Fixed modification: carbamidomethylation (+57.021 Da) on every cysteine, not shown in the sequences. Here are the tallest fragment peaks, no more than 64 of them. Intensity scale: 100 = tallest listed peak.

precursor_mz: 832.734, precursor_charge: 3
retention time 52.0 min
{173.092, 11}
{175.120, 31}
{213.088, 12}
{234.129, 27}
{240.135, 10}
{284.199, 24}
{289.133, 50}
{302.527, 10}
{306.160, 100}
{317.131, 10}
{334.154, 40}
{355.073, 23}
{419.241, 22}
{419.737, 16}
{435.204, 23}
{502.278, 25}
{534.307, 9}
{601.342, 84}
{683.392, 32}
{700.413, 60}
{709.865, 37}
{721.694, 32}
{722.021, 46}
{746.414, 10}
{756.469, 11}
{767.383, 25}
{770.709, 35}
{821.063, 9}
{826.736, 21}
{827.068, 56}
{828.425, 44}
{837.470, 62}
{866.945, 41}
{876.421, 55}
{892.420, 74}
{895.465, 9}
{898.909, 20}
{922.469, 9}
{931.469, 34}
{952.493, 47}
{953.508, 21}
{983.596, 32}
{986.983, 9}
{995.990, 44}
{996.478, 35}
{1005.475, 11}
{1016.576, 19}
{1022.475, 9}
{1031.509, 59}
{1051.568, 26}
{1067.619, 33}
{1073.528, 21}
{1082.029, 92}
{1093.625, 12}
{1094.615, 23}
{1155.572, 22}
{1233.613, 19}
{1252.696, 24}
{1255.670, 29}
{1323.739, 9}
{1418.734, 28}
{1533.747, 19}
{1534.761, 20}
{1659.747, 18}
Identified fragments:
175.120,y1
502.278,y4
601.342,y5
700.413,y6
837.470,y7
419.241,y7++
952.493,y8
1051.568,y9
1255.670,y11
1418.734,y12
709.865,y12++
1533.747,y13
767.383,y13++
866.945,y15++
931.469,y16++
995.990,y17++
1031.509,y18++
1082.029,y19++
721.694,y19+++
1155.572,y20++
770.709,y20+++
334.154,b2
435.204,b3
1659.747,b14
898.909,b15++
683.392,y6-NH3
922.469,y16-H2O++
986.983,y17-H2O++
1073.528,y19-NH3++
306.160,a2
826.736,precursor-H2O+++
827.068,precursor-NH3+++
173.092,internal-TA
1534.761,y13 M+1
Sequence: WFTAEEAKDYGFVDHVVQQAR, probability 99%
Molecular formula: C114H162N30O34 | Calculated mass: 2495.1870 Da | Share of listed intensity explained: 64% | Cleavages seen: 16 of 20 | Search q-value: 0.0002 | Source protein: ATP-dependent Clp protease proteolytic subunit (clpP, Q0RPH3) | Protein positions: 184-204 | Neutral mass: 2495.180 Da | Order not fixed by the main ion series: A7-K8, G11-F12, Q18-A20

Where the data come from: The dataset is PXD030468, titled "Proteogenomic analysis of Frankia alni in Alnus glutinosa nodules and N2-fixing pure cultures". The biological material was derived from Frankia alni. Sample conditions: strain: ACN14a. The protein sample was treated with trypsin for digestion. Measured on Q Exactive HF.